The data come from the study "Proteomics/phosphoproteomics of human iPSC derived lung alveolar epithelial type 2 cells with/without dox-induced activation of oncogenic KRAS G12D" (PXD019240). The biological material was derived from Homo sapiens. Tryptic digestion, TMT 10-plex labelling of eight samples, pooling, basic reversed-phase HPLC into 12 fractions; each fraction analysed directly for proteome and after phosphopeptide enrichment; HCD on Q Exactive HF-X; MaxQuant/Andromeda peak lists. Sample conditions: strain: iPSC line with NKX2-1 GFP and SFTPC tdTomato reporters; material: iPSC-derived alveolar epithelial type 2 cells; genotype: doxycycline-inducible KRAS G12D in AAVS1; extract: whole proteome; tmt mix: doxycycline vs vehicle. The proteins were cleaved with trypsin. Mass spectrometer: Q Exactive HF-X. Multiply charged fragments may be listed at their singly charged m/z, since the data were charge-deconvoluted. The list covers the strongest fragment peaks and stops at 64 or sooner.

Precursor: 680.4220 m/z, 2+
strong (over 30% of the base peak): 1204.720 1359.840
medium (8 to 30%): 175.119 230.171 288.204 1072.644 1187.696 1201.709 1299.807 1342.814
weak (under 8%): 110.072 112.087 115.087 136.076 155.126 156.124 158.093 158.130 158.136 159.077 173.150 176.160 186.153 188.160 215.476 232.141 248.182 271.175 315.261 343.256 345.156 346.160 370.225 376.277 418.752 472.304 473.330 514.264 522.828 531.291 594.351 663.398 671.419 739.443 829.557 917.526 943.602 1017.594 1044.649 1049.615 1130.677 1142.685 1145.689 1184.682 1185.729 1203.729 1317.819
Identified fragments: 175.119 = y1, 288.204 = y2, 531.291 = y4, 1017.594 = y6, 343.256 = b1, 829.557 = b3, 943.602 = b4, 472.304 = b4++, 1072.644 = b5, 1185.729 = b6, 158.093 = y1-NH3, 271.175 = y2-NH3, 514.264 = y4-NH3, 315.261 = a1, 1044.649 = a5, 671.419 = precursor-H2O++, 1359.840 = precursor, 112.087 = immonium R-NH3, 230.171 = whole tag
Best candidate: (+229.16)-IK(+229.16)ENELR
Est. probability: 98%
Modified residues: a TMT 6/10/11-plex tag on the N-terminus and a TMT 6/10/11-plex tag on K2
Molecular formula: C54[13C]8H108N14[15N]2O17
Theoretical neutral mass: 1358.8287 Da
Share of listed intensity explained: 58%